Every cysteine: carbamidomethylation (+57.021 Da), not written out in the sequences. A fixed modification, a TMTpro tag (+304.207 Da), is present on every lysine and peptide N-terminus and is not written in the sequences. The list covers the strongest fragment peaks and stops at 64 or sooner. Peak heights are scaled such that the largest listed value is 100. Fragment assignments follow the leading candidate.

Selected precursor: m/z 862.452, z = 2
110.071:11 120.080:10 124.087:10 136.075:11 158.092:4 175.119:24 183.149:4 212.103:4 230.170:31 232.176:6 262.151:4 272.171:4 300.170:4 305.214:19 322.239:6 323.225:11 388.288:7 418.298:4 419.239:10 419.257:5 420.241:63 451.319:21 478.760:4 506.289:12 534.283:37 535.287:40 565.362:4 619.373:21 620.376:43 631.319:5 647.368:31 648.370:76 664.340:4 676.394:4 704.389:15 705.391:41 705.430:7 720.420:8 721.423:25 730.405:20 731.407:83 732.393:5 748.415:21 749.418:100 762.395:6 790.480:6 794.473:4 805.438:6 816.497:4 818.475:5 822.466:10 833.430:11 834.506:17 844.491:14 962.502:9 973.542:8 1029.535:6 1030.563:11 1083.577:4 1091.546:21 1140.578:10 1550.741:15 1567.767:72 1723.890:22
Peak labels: 175.119 -> y1, 664.340 -> y5, 962.502 -> y8, 1091.546 -> y9, 419.257 -> b1, 762.395 -> b4, 833.430 -> b5, 158.092 -> y1-NH3, 805.438 -> a5, 1723.890 -> prec, 120.080 -> immonium F, 305.214 -> tag ion
Best candidate: NVDEAINFINDR (prob. 0.85)
Modifications: only the fixed ones
Share of listed intensity explained: 12%
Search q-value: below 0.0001
Observed mass: 1722.889 Da
Stretches of unproven order: V2-D3, I6-N7, F8-D11

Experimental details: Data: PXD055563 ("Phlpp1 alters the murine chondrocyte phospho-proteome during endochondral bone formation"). Sample organism: Mus musculus. enzyme=trypsin. Spectrometer: Orbitrap Fusion Lumos.